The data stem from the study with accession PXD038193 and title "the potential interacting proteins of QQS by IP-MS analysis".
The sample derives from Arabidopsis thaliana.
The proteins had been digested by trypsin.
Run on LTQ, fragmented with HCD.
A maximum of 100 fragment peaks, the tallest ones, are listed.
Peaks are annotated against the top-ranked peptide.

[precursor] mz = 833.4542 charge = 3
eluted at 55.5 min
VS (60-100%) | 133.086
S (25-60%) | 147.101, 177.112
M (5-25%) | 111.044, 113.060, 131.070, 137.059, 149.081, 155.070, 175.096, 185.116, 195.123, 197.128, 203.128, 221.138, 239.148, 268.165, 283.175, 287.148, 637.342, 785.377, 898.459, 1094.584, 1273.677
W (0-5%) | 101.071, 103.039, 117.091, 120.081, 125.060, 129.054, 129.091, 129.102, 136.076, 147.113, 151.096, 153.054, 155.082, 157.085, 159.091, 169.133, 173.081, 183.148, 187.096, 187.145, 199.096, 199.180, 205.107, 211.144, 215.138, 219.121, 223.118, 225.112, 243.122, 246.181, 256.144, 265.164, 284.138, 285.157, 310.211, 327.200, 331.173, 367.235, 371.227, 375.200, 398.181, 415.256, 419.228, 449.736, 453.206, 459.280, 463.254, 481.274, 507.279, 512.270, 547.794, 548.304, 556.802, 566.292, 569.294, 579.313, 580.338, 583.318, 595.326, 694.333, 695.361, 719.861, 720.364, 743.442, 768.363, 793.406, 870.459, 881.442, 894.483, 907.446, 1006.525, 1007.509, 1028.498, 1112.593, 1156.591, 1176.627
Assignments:
147.113	y1 +K
246.181	y2 +V
579.313	y5 +FAD
694.333	y6 +D
793.406	y7 +V
907.446	y8 +N
1006.525	y9 +V
1176.627	y11 +GL
1273.677	y12 +P
637.342	y12++
285.157	b3 +QGV
583.318	b6 +QGI
785.377	b8 +SD
898.459	b9 +I
1112.593	b11 +IT
129.102	y1-H2O
453.206	b5-NH3
566.292	b6-NH3
768.363	b8-NH3
881.442	b9-NH3
1094.584	b11-H2O
101.071	a1
120.081	Imm-F
Top hit: QGVQGISDIITIPGLVNVDFADVK (0.99)
PTMs: none | Elemental formula: C112H184N28O36 | Monoisotopic mass: 2497.3428 Da | Mass error: -0.8 ppm | Matched intensity: 19% | Bonds covered: 14 of 23 | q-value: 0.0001 | Precursor neutral mass: 2497.341 Da | Residues the ladder does not order: Q1-V3, Q4-I6, S7-D8, I10-T11, G14-L15, F20-D22